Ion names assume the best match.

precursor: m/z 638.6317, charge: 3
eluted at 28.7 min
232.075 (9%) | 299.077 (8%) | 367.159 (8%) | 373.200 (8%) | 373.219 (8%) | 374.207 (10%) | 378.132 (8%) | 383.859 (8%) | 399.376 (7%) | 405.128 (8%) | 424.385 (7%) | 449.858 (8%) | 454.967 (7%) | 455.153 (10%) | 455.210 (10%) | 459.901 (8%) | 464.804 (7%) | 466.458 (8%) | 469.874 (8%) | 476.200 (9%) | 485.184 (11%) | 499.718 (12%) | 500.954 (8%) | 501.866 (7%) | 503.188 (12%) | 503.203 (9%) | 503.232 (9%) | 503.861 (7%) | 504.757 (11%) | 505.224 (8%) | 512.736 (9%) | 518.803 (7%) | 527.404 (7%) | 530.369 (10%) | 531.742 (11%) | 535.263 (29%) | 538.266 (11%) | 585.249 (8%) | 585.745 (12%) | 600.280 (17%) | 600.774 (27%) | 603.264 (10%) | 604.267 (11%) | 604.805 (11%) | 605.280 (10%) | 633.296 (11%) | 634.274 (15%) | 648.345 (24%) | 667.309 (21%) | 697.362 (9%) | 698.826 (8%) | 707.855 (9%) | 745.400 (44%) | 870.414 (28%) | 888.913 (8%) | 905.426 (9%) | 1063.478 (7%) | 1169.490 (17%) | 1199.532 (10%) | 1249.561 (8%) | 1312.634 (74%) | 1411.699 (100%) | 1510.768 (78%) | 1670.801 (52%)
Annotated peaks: {"1411.699": "y12", "1510.768": "y13", "1312.634": "y11", "1670.801": "y14", "745.400": "y6", "535.263": "y4", "648.345": "y5", "1169.490": "b11", "600.280": "y10++", "503.188": "b5", "531.742": "y9++", "485.184": "b5-H2O", "455.153": "HSDD internal", "1199.532": "y10", "232.075": "AC(cam) internal", "697.362": "y12-H2O++", "585.249": "b11++", "373.200": "y6++"}
Suggested sequence: N(deam)GAC(cam)VVIHSDDPIMTQR
Confidence in the match: 0.95
Modifications: deamidation on N1 and carbamidomethylation on C4 | Share of listed intensity explained: 54% | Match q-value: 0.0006 | Protein match: Imidazolonepropionase related amidohydrolase (CCNA_02050, A0A0H3C824) | Location: 371-387 | Species: Caulobacter vibrioides

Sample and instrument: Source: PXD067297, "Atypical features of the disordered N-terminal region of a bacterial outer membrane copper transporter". Sample origin: Caulobacter vibrioides NA1000. Digestion: trypsin. The mass spectrometer was timsTOF Pro.